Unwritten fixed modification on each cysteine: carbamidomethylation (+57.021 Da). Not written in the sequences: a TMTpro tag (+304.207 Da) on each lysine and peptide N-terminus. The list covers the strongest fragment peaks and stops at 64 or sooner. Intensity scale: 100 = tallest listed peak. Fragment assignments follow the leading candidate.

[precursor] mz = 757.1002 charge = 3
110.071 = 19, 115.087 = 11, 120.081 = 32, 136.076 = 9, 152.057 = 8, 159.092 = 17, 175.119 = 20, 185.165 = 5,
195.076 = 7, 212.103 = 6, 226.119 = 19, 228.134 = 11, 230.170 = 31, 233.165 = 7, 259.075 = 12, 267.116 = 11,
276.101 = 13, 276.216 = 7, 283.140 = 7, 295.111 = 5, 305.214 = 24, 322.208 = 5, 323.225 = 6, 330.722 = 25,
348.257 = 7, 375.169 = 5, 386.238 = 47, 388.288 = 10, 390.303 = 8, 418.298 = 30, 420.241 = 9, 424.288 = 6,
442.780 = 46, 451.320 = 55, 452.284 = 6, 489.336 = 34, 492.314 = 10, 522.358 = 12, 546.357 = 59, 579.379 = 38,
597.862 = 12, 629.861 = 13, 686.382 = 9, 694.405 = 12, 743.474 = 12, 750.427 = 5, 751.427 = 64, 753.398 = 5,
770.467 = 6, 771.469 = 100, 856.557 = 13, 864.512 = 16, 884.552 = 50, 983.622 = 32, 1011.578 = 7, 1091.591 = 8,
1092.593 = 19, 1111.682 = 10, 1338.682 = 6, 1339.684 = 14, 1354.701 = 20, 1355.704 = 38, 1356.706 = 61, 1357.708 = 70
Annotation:
451.320 y1
522.358 y2
579.379 y3
694.405 y4
751.427 y5
864.512 y6
1011.578 y7
418.298 b1
489.336 b2
546.357 b3
771.469 b5
884.552 b6
983.622 b7
1111.682 b8
390.303 a1
743.474 a5
856.557 a6
226.119 int(PQ)
228.134 int(VQ)
267.116 int(M[+15.9949]F-CO)
276.101 int(QM[+15.9949])
283.140 int(GPQ)
295.111 int(M[+15.9949]F)
375.169 int(VQM[+15.9949])
120.081 immonium F
305.214 whole tag
Best hit: LAGPQLVQM[+15.9949]FIGDGAK
Assignment confidence: near certain
Could also be: none found
Formula: C90[13C]14H171N21[15N]4O28S | Share of listed intensity explained: 52% | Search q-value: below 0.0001 | From protein: 26S proteasome regulatory subunit 6A (PSMC3, P17980) | Species: Homo sapiens

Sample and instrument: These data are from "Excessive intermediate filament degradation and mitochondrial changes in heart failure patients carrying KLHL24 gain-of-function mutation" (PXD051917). Source species: Homo sapiens. The proteins were cleaved with trypsin. Precursors were fragmented using HCD; instrument: Orbitrap Exploris 480.